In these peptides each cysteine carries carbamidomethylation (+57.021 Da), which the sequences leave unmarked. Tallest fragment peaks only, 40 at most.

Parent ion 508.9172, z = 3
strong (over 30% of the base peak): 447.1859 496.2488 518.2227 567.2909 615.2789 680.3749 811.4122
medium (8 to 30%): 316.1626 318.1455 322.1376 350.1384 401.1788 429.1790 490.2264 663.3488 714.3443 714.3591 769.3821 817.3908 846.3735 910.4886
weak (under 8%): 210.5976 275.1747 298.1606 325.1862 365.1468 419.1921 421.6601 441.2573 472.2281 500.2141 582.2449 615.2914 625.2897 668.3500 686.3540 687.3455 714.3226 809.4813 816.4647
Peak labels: y5 at 567.29, y6 at 680.37, b5 at 518.22, y4 at 496.25, b4 at 447.19, b6 at 615.28, y7 at 811.41, y13++ at 714.36, internal GYE at 350.14, y3-NH3 at 316.16, b3 at 318.15, b7 at 714.34, y6-NH3 at 663.35, b4-H2O at 429.18, y8 at 910.49, internal AYS at 322.14, b5-H2O at 500.21, a4 at 419.19, a7 at 686.35, internal PVML at 441.26
Putative IDs:
1. PGYEAPVMLAYSAR (almost certain)
Protein: Glutamine synthetase (glnA, P0A9C7) | Protein's organism: Escherichia coli | Measured neutral mass: 1523.730 Da | Order not shown by the fragments: G2-Y3, Y11-R14

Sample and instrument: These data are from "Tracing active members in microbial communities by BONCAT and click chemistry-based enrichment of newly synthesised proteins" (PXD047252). Species listed for the study: Saccharomyces cerevisiae and Escherichia coli str. K-12 substr. W3110. Sample conditions: extract: newly synthesised protein eluate (amino acid-blocked streptavidin beads). Protease used: trypsin. The instrument used was Bruker Daltonics timsTOF series.